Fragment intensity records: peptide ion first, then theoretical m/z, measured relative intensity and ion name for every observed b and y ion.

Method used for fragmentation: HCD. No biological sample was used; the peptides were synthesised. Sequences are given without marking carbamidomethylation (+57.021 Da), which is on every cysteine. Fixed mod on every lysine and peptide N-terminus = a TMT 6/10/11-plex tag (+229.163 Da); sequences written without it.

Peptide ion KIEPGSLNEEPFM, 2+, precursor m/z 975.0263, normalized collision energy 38
150.058 12 y1
297.127 99 y2
394.180 71 y3
523.222 2 y4
535.834 84 b6^2+
587.428 87 b1
592.376 45 b7^2+
649.398 100 b8^2+
700.512 33 b2
713.919 60 b9^2+
778.440 29 b10^2+
826.967 2 b11^2+
829.555 87 b3
926.608 3 b4
983.629 9 b5
1070.661 18 b6
1183.745 10 b7
1297.788 12 b8
1426.831 11 b9
1555.873 8 b10

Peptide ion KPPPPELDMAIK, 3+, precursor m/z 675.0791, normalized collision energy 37
294.218 36 b1^2+
342.744 60 b2^2+
376.276 83 y1
391.270 23 b3^2+
489.360 45 y2
552.845 49 b6^2+
560.397 48 y3
573.326 5 y8^2+
587.428 100 b1
609.387 12 b7^2+
621.852 50 y9^2+
666.900 75 b8^2+
670.378 18 y10^2+
684.481 11 b2
691.437 42 y4
718.905 27 y11^2+
732.420 12 b9^2+
767.939 8 b10^2+
806.464 36 y5
919.548 19 y6
1048.591 10 y7
1104.682 5 b6
1145.644 32 y8
1242.697 29 y9
1332.793 4 b8
1339.749 6 y10
1436.802 7 y11

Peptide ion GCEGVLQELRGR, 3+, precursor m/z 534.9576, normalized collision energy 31
251.166 67 y4^2+
514.304 67 y9^2+
633.286 67 b4
732.355 100 b5

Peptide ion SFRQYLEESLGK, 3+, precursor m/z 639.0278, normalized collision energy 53
310.690 52 b3^2+
317.202 84 b1
374.719 17 b4^2+
376.276 33 y1
433.297 100 y2
456.250 13 b5^2+
464.271 56 b2
512.792 6 b6^2+
546.381 16 y3
577.314 15 b7^2+
620.372 53 b3
633.413 17 y4
641.835 4 b8^2+
748.430 4 b4
762.456 6 y5
911.494 4 b5
1153.620 3 b7

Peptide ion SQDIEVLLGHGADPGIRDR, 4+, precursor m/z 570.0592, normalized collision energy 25
175.119 2 y1
357.206 100 y6^2+
365.188 1 y10^3+
384.195 1 y11^3+
478.749 2 y9^2+
547.279 3 y10^2+
560.288 2 b3
575.789 9 y11^2+
632.331 4 y12^2+
661.369 2 b10^2+
663.364 1 b17^3+
673.372 1 b4
688.873 2 y13^2+
689.880 1 b11^2+
713.405 3 y6
782.912 71 b13^2+
802.414 6 b5
901.483 4 b6
1014.567 3 b7
1127.651 1 b8
1184.672 1 b9

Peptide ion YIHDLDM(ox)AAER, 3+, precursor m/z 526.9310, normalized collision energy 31
175.119 10 y1
322.192 27 b3^2+
354.653 2 y6^2+
375.199 4 y3
379.705 100 b4^2+
393.234 5 b1
411.195 2 y7^2+
436.247 16 b5^2+
446.236 12 y4
493.761 25 b6^2+
537.238 1 y9^2+
567.279 4 b7^2+
593.271 13 y5
602.797 2 b8^2+
643.377 5 b3
708.298 24 y6
758.403 9 b4
821.382 7 y7
871.488 3 b5
936.409 5 y8

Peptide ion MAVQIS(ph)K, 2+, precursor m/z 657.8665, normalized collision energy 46
361.211 71 b1
376.276 47 y1
432.248 100 b2
531.316 45 b3
659.375 34 b4

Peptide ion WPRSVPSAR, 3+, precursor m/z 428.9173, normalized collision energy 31
175.119 55 y1
215.624 30 y4^2+
246.156 4 y2
333.188 9 y3
335.205 35 b3^2+
378.721 15 b4^2+
386.725 1 y7^2+
416.250 36 b1
428.256 35 b5^2+
430.241 100 y4
435.251 29 y8^2+
476.782 3 b6^2+
513.302 2 b2
520.298 48 b7^2+
529.309 18 y5
555.817 38 b8^2+
616.341 33 y6
756.435 1 b4
855.504 2 b5
1039.589 3 b7